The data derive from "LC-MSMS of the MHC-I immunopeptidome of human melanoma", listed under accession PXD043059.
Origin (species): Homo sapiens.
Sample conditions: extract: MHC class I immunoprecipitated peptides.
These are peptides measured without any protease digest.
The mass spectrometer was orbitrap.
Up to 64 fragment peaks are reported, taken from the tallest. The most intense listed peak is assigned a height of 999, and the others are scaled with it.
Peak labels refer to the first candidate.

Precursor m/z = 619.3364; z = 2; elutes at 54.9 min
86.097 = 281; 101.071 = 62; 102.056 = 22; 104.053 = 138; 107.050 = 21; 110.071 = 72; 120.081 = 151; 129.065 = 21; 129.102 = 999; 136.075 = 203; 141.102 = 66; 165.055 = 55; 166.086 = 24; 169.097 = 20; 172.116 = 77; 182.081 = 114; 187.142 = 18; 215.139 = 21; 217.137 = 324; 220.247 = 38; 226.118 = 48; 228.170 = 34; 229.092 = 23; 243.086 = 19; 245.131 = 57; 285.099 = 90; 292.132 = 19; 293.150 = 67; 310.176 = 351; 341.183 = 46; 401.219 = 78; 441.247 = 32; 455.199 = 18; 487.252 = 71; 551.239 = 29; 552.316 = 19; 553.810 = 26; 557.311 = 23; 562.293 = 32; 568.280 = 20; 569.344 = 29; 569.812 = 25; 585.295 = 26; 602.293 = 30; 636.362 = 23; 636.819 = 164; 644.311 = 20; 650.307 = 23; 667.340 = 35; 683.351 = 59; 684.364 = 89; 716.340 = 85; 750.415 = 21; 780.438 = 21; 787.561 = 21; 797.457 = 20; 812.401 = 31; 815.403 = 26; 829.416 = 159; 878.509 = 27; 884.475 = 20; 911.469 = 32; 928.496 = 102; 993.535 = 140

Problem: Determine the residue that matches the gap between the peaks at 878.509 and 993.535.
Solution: Here the gap is 115.026, a match for aspartate (D) with its residue mass of 115.027.

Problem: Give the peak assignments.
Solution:
mz,ion
182.081,y1
310.176,y2
636.362,y5
750.415,y6
878.509,y7
993.535,y8
553.810,y9^2+
245.131,b2
602.293,b5
716.340,b6
829.416,b7
928.496,b8
293.150,y2-17
812.401,b7-17
911.469,b8-17
217.137,a2
228.170,int(VK)
229.092,int(NN)
441.247,int(NNLV)
86.097,Imm-L/I
104.053,Imm-M
136.075,Imm-Y

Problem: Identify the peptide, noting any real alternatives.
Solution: MLDKNNLVKY
Posterior probability: 0.99
Could also be: -

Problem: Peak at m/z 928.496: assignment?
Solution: m/z 928.496 is due to b8, that is, the first 8 residues (MLDKNNLV), charge 1+.

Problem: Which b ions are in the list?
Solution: b2, b5, b6, b7 and b8.